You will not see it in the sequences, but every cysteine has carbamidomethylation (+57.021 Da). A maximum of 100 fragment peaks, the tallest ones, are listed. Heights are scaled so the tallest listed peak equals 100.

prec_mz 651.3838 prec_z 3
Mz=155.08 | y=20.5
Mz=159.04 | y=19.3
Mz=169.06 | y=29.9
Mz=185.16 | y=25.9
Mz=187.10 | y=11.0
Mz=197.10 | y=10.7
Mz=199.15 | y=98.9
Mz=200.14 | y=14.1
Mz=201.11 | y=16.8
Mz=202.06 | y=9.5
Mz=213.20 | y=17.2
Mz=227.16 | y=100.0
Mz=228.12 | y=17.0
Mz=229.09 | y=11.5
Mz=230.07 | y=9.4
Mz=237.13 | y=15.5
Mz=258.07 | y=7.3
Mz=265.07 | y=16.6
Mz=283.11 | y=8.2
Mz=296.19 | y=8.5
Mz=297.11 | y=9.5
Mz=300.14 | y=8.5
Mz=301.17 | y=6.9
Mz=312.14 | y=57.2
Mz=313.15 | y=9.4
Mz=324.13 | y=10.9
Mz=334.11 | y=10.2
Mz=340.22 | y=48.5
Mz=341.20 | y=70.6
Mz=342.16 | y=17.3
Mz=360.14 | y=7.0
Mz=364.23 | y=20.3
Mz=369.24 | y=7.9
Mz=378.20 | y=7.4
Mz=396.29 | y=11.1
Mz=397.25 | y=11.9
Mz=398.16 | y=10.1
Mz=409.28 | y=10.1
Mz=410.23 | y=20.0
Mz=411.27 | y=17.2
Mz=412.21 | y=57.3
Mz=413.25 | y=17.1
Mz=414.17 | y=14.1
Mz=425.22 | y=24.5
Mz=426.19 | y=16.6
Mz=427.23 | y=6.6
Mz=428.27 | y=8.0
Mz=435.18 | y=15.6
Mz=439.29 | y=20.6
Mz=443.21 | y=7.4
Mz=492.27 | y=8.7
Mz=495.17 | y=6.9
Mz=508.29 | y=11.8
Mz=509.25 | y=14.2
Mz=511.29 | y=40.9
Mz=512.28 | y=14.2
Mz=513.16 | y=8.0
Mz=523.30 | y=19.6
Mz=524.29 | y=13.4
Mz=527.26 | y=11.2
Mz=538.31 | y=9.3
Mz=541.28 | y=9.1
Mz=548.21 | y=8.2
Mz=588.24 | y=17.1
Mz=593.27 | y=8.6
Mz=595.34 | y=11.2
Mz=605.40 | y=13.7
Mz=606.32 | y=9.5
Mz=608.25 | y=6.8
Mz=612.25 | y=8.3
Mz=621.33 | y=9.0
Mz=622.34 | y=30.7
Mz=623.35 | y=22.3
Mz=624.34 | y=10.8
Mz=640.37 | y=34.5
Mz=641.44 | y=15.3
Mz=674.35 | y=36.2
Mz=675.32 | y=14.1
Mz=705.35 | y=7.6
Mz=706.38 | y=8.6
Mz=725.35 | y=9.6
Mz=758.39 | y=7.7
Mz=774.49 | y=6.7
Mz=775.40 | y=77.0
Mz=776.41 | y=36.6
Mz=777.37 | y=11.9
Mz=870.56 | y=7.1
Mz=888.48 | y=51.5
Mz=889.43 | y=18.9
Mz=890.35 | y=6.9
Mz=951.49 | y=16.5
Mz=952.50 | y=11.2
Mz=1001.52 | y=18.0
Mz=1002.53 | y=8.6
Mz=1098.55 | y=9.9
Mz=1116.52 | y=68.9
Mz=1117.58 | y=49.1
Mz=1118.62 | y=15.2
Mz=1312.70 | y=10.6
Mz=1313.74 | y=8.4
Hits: {"LLIVSNPVDILTYVAWK(+8)": "95%"}
Modified residues: a heavy SILAC label on K17; Molecular formula: C88[13C]6H150N18[15N]2O24; Monoisotopic mass: 1951.1274 Da; Explained intensity: 59%; Neutral mass: 1951.130 Da; Stretches of unproven order: S5-N6
Explained peaks:
- b_2, 227.16
- a_2, 199.15
- y_6, 775.40
- y_2, 341.20
- y_9, 1116.52
- y_3, 412.21
- a_3, 312.14
- y_7, 888.48
- y_9 M+1, 1117.58
- b_3, 340.22
- y_4, 511.29
- y_6 M+1, 776.41
- y_5, 674.35
- b_6, 640.37
- b_6-H2O, 622.34
- b_4, 439.29
- y_1, 155.08
- imm(W), 159.04
- y_7 M+1, 889.43
- y_8, 1001.52
- y_3 M+1, 413.25
- b_9, 951.49
- b_6 M+1, 641.44
- y_4 M+1, 512.28
- y_5 M+1, 675.32
- b_5-H2O, 508.29
- b_9 M+1, 952.50
- y_2-NH3, 324.13
- y_11, 1312.70
- y_8 M+1, 1002.53
- y_11 M+1, 1313.74
- b_7++, 369.24
- y_6-NH3, 758.39
- y_7-H2O, 870.56
- y_10++, 608.25

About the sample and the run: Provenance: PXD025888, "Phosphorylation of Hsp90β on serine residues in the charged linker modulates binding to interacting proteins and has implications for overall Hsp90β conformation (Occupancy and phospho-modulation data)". Sampled organism(s): Homo sapiens. The data come from Orbitrap Fusion. The fragment scans are low resolution (about ±0.5 m/z).